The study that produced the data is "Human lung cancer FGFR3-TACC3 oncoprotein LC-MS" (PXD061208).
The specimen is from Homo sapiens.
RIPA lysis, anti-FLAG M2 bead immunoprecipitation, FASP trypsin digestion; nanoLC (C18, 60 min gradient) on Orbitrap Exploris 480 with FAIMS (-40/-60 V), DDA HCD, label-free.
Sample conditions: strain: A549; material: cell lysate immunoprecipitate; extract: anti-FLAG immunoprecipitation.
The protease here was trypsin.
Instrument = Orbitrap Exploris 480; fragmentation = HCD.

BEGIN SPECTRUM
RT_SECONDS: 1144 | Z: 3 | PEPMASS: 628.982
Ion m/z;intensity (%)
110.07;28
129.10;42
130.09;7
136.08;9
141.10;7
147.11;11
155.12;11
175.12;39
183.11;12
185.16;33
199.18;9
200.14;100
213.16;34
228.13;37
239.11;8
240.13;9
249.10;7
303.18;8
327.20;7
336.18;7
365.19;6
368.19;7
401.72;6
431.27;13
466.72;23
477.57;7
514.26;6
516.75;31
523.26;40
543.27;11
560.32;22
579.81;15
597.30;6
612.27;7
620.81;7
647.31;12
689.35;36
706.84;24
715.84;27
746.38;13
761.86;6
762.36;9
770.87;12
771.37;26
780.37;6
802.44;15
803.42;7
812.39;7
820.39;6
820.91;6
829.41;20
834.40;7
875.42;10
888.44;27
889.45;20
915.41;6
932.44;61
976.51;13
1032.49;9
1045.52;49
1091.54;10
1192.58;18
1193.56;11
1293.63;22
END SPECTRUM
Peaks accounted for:
  175.12 y1+ +R
  303.18 y2+ +Q
  431.27 y3+ +K
  560.32 y4+ +E
  689.35 y5+ +E
  802.44 y6+ +L
  401.72 y6++
  976.51 y8+ +SS
  1091.54 y9+ +D
  1192.58 y10+ +T
  1293.63 y11+ +T
  647.31 y11++
  715.84 y12++ +H
  829.41 y14++ +VQ
  228.13 b2+ +NI
  327.20 b3+ +V
  336.18 y5-H2O++
  706.84 y12-H2O++
  770.87 y13-H2O++
  771.37 y13-NH3++
  820.39 y14-H2O++
  820.91 y14-NH3++
  200.14 a2+
  239.11 int(HT)
  365.19 int(VQH)
  110.07 immonium H
Candidates, best first:
* NIVQHTTDSSLEEKQR (prob. 0.99)
Mods: none
Calculated monoisotopic mass: 1883.9337 Da
Backbone bonds with an ion: 13 of 15
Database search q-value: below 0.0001
Protein match: ESF1 homolog (ESF1, Q9H501)
Location: 171-186
Stretches of unproven order: N1-I2
Probable second peptide in the scan: VLIGENEKAER, 2+, precursor 629.34. Ions: b2+ 213.16, y6+ 746.38, y7+ 875.42, y8+ 932.44, y9+ 1045.52